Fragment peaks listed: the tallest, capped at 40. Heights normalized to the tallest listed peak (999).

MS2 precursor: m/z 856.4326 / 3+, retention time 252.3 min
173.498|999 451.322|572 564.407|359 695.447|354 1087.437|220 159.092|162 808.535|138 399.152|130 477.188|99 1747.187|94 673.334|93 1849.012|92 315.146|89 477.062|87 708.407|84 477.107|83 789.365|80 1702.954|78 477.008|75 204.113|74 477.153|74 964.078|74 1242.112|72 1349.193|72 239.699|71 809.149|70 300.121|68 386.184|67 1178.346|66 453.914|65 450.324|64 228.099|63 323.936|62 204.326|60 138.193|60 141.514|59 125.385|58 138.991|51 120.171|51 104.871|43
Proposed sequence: WQASSLPADDLC(+57.02)TENAIMLK(+304.21) (confidence 90%)
PTMs: carbamidomethylation on C12 and a TMTpro tag on K20 | Chemical formula: C105[13C]7H180N26[15N]2O36S2 | Error: +1.1 ppm | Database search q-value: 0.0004 | Species: Mus musculus | Observed mass: 2566.276 Da | Order not fixed by the main ion series: W1-Q2, S4-L6, P7-A16
Fragment annotation:
173.498|999 [none] 451.322|572 [y(1)] 564.407|359 [y(2)] 695.447|354 [y(3)] 1087.437|220 [none] 159.092|162 [imm. W] 808.535|138 [y(4)] 399.152|130 [PADD internal] 477.188|99 [none] 1747.187|94 [none] 673.334|93 [b(6)] 1849.012|92 [none] 315.146|89 [b(2)] 477.062|87 [none] 708.407|84 [none] 477.107|83 [none] 789.365|80 [none] 1702.954|78 [none] 477.008|75 [none] 204.113|74 [none] 477.153|74 [none] 964.078|74 [none] 1242.112|72 [none] 1349.193|72 [none] 239.699|71 [none] 809.149|70 [none] 300.121|68 [none] 386.184|67 [b(3)] 1178.346|66 [none] 453.914|65 [none] 450.324|64 [none] 228.099|63 [none] 323.936|62 [none] 204.326|60 [none] 138.193|60 [none] 141.514|59 [none] 125.385|58 [none] 138.991|51 [none] 120.171|51 [none] 104.871|43 [none]

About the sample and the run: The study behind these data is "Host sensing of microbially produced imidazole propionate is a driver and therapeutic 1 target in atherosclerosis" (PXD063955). Sampled organism(s): Mus musculus. Digestion of the proteins employed trypsin. Acquisition details: instrument Orbitrap Fusion, fragmentation HCD.